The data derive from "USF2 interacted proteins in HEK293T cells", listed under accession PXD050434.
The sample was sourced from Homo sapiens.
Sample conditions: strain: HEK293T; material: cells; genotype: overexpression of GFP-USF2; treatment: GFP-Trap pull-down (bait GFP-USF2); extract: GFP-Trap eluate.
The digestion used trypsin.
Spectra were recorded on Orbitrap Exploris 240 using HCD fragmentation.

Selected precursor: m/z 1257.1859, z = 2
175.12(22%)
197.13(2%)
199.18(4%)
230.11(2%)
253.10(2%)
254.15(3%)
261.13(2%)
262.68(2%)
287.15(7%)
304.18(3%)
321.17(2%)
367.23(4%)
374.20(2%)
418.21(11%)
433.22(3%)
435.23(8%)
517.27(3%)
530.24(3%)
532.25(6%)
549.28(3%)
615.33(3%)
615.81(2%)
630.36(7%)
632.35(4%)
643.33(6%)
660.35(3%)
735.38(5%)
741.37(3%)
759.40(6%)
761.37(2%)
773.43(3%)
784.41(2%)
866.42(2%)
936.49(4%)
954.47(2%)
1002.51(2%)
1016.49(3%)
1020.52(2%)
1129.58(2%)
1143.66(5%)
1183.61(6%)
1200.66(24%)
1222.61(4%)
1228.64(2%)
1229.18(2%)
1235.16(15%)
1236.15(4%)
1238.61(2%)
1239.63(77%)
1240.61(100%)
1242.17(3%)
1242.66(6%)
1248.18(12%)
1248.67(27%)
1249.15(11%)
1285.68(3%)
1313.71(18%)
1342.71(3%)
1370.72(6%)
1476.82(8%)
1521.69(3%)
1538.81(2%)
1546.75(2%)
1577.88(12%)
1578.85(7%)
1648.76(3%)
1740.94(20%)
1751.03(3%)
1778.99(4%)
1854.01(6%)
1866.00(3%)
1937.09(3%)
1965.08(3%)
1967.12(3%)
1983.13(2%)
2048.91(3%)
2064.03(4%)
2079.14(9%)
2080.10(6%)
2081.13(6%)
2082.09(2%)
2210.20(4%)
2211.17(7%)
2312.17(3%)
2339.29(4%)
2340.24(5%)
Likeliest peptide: FRENLIYTYIGPVLVSVNPYR
Confidence: secure, 99%
Runners-up: none
PTMs: none
Monoisotopic mass: 2512.3478 Da
Precursor mass error: +3.7 ppm
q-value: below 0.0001
Organism: Homo sapiens
Neutral mass: 2512.357 Da
Residues whose order the peaks leave open: F1-R2, Y9-I10, P12-V15, P19-Y20
What each peak is: 1248.67: prec-NH3²⁺, 1200.66: y11, 175.12: y1, 1740.94: y15, 1313.71: b10, 1577.88: y14, 1248.18: prec-H2O²⁺, 418.21: y3-NH3, 2079.14: b18, 435.23: y3, 1476.82: y13, 287.15: b2-NH3, 2081.13: y18, 532.25: y4-NH3, 1854.01: y16, 643.33: b5-NH3, 1370.72: b11, 735.38: y6, 1143.66: y10, 936.49: b7, 1778.99: b15, 632.35: a5, 367.23: internal-IGPV, 2210.20: y19, 2339.29: b20, 1967.12: y17, 1937.09: a17, 549.28: y4, 304.18: b2, 773.43: b6, 1965.08: b17, 254.15: internal-GPV, 660.35: b5, 530.24: b4-NH3, 433.22: b3, 1866.00: b16, 261.13: internal-PY, 197.13: internal-PV, 1020.52: b8-NH3